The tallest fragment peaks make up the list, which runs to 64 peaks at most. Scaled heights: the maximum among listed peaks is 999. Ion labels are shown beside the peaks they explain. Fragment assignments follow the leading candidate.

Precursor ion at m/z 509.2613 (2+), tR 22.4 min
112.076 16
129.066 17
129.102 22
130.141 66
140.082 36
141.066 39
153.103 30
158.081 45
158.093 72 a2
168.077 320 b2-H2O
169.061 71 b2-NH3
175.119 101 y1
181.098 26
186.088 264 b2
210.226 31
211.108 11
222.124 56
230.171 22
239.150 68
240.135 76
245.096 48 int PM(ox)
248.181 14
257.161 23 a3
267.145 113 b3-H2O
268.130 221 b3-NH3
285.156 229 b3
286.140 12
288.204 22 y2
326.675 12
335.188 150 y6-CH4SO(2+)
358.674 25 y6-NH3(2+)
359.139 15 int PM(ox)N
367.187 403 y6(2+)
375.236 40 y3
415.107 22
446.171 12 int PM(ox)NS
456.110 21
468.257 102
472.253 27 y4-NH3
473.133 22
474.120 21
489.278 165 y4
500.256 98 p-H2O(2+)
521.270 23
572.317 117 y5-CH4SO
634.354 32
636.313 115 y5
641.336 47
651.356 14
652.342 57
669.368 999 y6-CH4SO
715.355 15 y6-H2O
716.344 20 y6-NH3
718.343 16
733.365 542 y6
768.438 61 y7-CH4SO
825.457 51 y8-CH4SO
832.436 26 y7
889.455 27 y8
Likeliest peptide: QGVPM(ox)NSLR - secure, 99%
Modified residues: oxidation on M5; Theoretical neutral mass: 1016.5073 Da; Precursor error: +0.7 ppm; Explained intensity: 82%; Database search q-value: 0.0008; Source protein: Small ubiquitin-related modifier 1 (SUMO1, P63165); Residues: 55-63; Protein's organism: Homo sapiens; Measured neutral mass: 1016.508 Da; Residues the ladder does not order: none

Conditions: The biological material was derived from Homo sapiens. Recorded for this sample: strain: Flp-In T-REx 293; material: mitochondria; genotype: inducible expression of C-terminally tagged wild type TOP3A; time: 2 days induction; extract: affinity pulldown of TOP3A C-terminal cleavage fragment; method: N-terminal TMT labelling, semi-tryptic, Q Exactive HF. Proteolysis was carried out with trypsin. Fragmentation method: HCD.